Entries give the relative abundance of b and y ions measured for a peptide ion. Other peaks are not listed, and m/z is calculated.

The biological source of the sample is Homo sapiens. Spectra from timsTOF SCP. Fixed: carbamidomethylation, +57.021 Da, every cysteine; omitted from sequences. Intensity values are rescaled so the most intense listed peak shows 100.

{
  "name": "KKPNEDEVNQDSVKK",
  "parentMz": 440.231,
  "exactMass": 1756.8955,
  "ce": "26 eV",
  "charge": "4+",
  "mz": [257.197, 275.208, 374.276, 421.206, 459.256, 461.308, 468.293, 470.740, 576.335, 581.291, 591.791, 597.336, 704.394, 712.362, 806.402, 818.437, 841.405],
  "rel": [75, 79, 56, 69, 67, 98, 12, 79, 100, 63, 78, 59, 39, 39, 33, 51, 15],
  "label": ["b2", "y2", "y3", "b7²⁺", "y8²⁺", "y4", "b4", "b8²⁺", "y5", "y10²⁺", "b10²⁺", "b5", "y6", "b6", "b14²⁺", "y7", "b7"]
}

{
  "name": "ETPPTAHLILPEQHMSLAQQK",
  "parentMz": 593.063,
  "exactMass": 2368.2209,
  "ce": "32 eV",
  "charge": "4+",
  "mz": [275.171, 403.230, 474.267, 535.774, 537.303, 587.351, 648.822, 674.383, 705.364, 714.380, 805.424],
  "rel": [100, 86, 51, 96, 100, 57, 99, 79, 70, 91, 35],
  "label": ["y2", "y3", "y4", "y9²⁺", "b10²⁺", "y5", "y11²⁺", "y6", "y12²⁺", "b13²⁺", "y7"]
}

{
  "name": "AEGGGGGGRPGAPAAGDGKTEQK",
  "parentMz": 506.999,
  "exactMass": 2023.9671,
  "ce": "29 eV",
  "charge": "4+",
  "mz": [258.108, 345.693, 404.214, 502.754, 505.262, 551.280, 615.310, 690.378, 796.370, 805.405, 827.419, 855.930, 862.427, 933.464, 1004.501, 1021.481],
  "rel": [83, 100, 52, 78, 78, 70, 72, 6, 38, 13, 91, 54, 28, 32, 49, 46],
  "label": ["b3", "y6²⁺", "y3", "y10²⁺", "y4", "y11²⁺", "y13²⁺", "y6", "b10", "y7", "y18²⁺", "y19²⁺", "y8", "y9", "y10", "b13"]
}

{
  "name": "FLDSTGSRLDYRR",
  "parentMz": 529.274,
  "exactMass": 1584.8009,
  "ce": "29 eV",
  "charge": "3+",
  "mz": [247.645, 261.160, 331.220, 376.187, 439.751, 463.219, 483.267, 494.283, 511.778, 562.302, 605.818, 609.310, 663.331, 719.873, 965.528, 1092.532],
  "rel": [34, 29, 24, 14, 8, 15, 17, 35, 27, 15, 51, 17, 100, 41, 17, 22],
  "label": ["y3²⁺", "b2", "y2", "b3", "y6²⁺", "b4", "y7²⁺", "y3", "y8²⁺", "y9²⁺", "y10²⁺", "y4", "y11²⁺", "y12²⁺", "y7", "b10"]
}

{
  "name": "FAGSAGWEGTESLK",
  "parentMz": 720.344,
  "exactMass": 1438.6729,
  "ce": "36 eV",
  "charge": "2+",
  "mz": [219.113, 260.197, 276.134, 347.229, 363.166, 434.203, 476.271, 491.225, 577.319, 634.341, 677.304, 763.383, 806.347, 949.463, 1006.484, 1077.521, 1093.458, 1164.553, 1180.491, 1221.575, 1292.612],
  "rel": [29, 32, 91, 49, 57, 30, 71, 41, 57, 100, 34, 61, 31, 79, 66, 21, 21, 36, 19, 43, 22],
  "label": ["b2", "y2", "b3", "y3", "b4", "b5", "y4", "b6", "y5", "y6", "b7", "y7", "b8", "y8", "y9", "y10", "b11", "y11", "b12", "y12", "y13"]
}

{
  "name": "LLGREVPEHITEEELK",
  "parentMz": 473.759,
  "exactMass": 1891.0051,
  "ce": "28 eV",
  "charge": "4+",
  "mz": [260.197, 389.239, 499.761, 516.285, 518.282, 564.283, 647.325, 748.372, 752.394, 861.456, 894.504],
  "rel": [48, 41, 82, 61, 100, 56, 57, 48, 66, 57, 39],
  "label": ["y2", "y3", "y8²⁺", "b9²⁺", "y4", "y9²⁺", "y5", "y6", "b13²⁺", "y7", "b8"]
}